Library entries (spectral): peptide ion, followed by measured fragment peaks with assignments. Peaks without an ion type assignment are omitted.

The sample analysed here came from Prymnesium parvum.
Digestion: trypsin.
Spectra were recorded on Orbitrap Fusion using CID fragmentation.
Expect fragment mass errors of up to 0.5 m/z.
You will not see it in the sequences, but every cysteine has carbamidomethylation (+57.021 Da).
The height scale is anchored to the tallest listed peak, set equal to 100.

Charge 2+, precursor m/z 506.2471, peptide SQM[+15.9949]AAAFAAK
147.11[3] y1
198.05[3] b2-H2O
199.05[7] b2-NH3
216.14[42] b2
218.10[6] y2
272.19[4] y3-NH3
289.14[9] y3
363.13[8] b3
406.19[3] a4
417.24[3] b4-NH3
434.21[8] b4
436.28[11] y4
462.75[3] y9^2
487.16[4] b5-H2O
488.17[24] b5-NH3
497.22[34] parent-H2O^2
558.32[4] b6-H2O
576.38[3] b6
578.28[18] y6
649.37[35] y7
723.25[4] b7
776.37[3] b8-H2O
794.34[3] b8
796.46[100] y8
797.42[3] y8 13C
837.38[6] a9
865.41[4] b9
Estimated probability: 0.99

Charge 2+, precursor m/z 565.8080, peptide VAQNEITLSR
175.09[15] y1
262.17[31] y2
375.36[15] y3
413.15[19] b4
471.73[26] y8-H2O^2
476.25[53] y4
480.78[58] y8^2
516.19[16] y9^2
542.28[17] b5
556.85[100] parent-H2O^2
589.34[51] y5
655.35[14] b6
718.42[20] y6
832.53[42] y7
943.48[13] y8-NH3
Estimated probability: 0.99